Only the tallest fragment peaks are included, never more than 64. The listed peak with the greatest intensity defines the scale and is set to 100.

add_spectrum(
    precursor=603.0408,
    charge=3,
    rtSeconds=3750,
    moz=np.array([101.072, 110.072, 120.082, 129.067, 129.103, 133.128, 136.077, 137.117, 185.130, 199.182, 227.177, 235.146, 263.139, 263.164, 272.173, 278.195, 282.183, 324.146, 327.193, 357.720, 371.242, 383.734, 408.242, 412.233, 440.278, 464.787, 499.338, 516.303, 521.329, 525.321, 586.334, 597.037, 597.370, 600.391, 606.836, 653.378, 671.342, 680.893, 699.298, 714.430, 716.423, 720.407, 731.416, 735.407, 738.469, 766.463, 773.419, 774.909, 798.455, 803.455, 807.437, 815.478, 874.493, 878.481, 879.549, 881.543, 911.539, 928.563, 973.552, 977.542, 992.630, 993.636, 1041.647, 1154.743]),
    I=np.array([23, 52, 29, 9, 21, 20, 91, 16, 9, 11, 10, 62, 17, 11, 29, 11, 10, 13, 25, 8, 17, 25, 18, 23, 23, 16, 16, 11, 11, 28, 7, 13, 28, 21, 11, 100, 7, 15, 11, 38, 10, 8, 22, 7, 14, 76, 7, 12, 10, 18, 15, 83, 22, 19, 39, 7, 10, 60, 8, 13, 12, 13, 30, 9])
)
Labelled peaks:
y2 +PR 272.173
y3 +V 371.242
y4 +K 499.338
y5 +T 600.391
y6 +N 714.430
y6++ 357.720
y7 +T 815.478
y7++ 408.242
y8 +L 928.563
y8++ 464.787
y9 +L 1041.647
y9++ 521.329
y10 +I 1154.743
b4 412.233
b5 +L 525.321
b5++ 263.164
b6 +Q 653.378
b6++ 327.193
b7 +I 766.463
b7++ 383.734
b8 +L 879.549
b8++ 440.278
b9 +L 992.630
y7-NH3 798.455
y8-NH3 911.539
a7 738.469
parent-H2O+++ 597.037
parent-NH3+++ 597.370
int. AL 185.130
int. IL-CO 199.182
int. IL 227.177
int. PAL 282.183
imm(Q) 101.072
b9 M+1 993.636
Best match: RSPALQILLTNTKVPR, near certain
Modifications: none | Molecular formula: C80H143N25O22 | Calculated monoisotopic mass: 1806.0840 Da | Precursor mass error: +9.2 ppm | Intensity explained: 60% | Cleavages seen: 11 of 15 | Protein: Mevalonate kinase (MVK, Q03426) | Taxon: Homo sapiens | Stretches of unproven order: R1-A4, P15-R16

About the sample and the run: The sample comes from Homo sapiens. Sample details: extract: whole proteome; method: triplex SILAC (light/medium/heavy), basic reversed-phase fractionation, Q Exactive; silac mix: light DMSO, medium lenalidomide 1 uM, heavy lenalidomide 10 uM; fraction: 24. Proteolysis was carried out with trypsin. The peptide ions were fragmented by HCD.